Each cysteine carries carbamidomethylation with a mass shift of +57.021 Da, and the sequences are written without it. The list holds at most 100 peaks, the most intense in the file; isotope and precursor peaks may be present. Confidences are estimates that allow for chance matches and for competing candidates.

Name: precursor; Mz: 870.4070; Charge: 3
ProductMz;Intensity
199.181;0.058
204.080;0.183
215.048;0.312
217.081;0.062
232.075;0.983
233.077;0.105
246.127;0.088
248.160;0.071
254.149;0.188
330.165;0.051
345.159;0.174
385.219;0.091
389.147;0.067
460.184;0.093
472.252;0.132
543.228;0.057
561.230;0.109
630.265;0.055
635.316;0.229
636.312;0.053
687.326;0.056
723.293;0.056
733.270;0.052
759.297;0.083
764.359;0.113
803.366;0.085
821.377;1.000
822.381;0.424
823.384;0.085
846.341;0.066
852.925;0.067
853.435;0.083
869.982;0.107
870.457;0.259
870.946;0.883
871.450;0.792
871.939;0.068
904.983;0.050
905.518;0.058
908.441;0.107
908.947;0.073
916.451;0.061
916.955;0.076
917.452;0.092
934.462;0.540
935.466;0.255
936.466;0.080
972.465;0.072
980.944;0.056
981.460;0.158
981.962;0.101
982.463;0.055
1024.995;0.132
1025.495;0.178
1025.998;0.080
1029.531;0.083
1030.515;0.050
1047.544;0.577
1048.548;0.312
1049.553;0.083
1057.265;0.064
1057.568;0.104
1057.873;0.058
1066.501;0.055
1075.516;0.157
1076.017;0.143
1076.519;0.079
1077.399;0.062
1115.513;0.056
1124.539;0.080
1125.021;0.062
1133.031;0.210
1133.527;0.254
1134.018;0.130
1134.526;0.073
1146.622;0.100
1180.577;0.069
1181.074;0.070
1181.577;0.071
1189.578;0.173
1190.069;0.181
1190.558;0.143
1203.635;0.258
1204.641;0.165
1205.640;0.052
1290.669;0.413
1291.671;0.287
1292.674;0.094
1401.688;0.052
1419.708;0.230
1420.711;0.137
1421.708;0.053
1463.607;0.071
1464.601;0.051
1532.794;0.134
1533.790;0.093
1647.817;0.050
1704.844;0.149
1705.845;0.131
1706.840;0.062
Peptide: ACIDTSEQGDLESGVLLGEYSHTK, probability 0.99
Formula: C109H173N29O43S | Calculated mass: 2608.1963 Da | Explained intensity: 71% | Cleavages seen: 20 of 23 | Precursor neutral mass: 2608.199 Da | Residues the ladder does not order: A1-C2, S6-E7, T23-K24
Annotation: a(2) at 204.080, DT internal at 217.081, b(2) at 232.075, b(2) 13C at 233.077, y(2) at 248.160, IDT internal at 330.165, b(3) at 345.159, y(3) at 385.219, CID internal at 389.147, b(4) at 460.184, y(4) at 472.252, b(5)-H2O at 543.228, b(5) at 561.230, y(5) at 635.316, b(7)-H2O at 759.297, y(6) at 764.359, y(7)-H2O at 803.366, y(7) at 821.377, y(7) 13C at 822.381, y(7) 13C2 at 823.384, y(16)++ at 852.925, y(17)-NH3++ at 908.441, y(17)-NH3++ 13C at 908.947, y(8)-H2O at 916.451, y(17)++ at 916.955, y(17)++ 13C at 917.452, y(8) at 934.462, y(8) 13C at 935.466, y(8) 13C2 at 936.466, y(18)-H2O++ at 972.465, y(19)++ at 1024.995, y(19)++ 13C at 1025.495, y(19)++ 13C2 at 1025.998, y(9)-H2O at 1029.531, y(9)-NH3 at 1030.515, y(9) at 1047.544, y(9) 13C at 1048.548, y(9) 13C2 at 1049.553, y(20)-H2O++ at 1066.501, y(20)++ at 1075.516, y(20)++ 13C at 1076.017, y(20)++ 13C2 at 1076.519, y(21)++ at 1133.031, y(21)++ 13C at 1133.527, y(10) at 1146.622, y(22)-H2O++ at 1180.577, y(22)-H2O++ 13C at 1181.074, y(22)-H2O++ 13C2 at 1181.577, y(22)++ at 1189.578, y(22)++ 13C at 1190.069, y(11) at 1203.635, y(11) 13C at 1204.641, y(11) 13C2 at 1205.640, y(12) at 1290.669, y(12) 13C at 1291.671, y(12) 13C2 at 1292.674, y(13)-H2O at 1401.688, y(13) at 1419.708, y(13) 13C at 1420.711, y(13) 13C2 at 1421.708, b(14) at 1463.607, b(14) 13C at 1464.601, y(14) at 1532.794, y(14) 13C at 1533.790, y(15) at 1647.817, y(16) at 1704.844, y(16) 13C at 1705.845, y(16) 13C2 at 1706.840

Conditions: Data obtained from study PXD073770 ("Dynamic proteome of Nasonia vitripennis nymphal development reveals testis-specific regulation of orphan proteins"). Sampled organism(s): Nasonia vitripennis. Proteins were proteolysed with trypsin. The spectra were recorded on Q Exactive HF.